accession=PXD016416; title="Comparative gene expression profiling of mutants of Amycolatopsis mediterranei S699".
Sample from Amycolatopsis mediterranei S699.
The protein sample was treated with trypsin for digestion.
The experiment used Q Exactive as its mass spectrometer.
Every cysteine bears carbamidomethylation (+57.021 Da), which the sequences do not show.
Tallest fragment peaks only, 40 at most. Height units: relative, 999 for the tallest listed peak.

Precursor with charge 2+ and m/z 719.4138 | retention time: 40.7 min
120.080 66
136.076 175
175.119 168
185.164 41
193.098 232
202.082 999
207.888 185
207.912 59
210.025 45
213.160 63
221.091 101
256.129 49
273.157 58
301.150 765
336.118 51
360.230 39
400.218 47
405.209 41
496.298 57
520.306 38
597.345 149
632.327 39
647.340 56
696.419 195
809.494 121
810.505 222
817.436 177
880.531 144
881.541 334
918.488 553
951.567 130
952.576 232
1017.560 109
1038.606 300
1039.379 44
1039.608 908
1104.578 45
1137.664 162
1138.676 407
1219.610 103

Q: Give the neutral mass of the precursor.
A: 1436.813 Da, found by subtracting 1.00728 from the m/z and multiplying the difference by 2.

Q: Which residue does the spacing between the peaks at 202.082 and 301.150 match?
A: For a gap of 99.068, the match is valine (V), with residue mass 99.068.

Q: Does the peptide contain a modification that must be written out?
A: No, nothing to report.

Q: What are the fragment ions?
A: 175.119 y1, 496.298 y4, 597.345 y5, 696.419 y6, 809.494 y7, 880.531 y8, 951.567 y9, 1038.606 y10, 1137.664 y11, 202.082 b2, 301.150 b3, 400.218 b4, 273.157 a3, 185.164 internal-LV-CO, 213.160 internal-LV

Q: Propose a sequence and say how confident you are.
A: SNVVSAALVTHALR [99%]

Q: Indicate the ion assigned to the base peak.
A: What appears at m/z 202.082 is b2, namely the first 2 residues (SN), charge 1+.

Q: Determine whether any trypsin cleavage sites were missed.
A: The peptide contains none.

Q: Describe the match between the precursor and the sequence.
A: Using the theoretical m/z of 719.4123, one obtains an error of +2.1 ppm.

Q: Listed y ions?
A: y1, y4, y5, y6, y7, y8, y9, y10 and y11.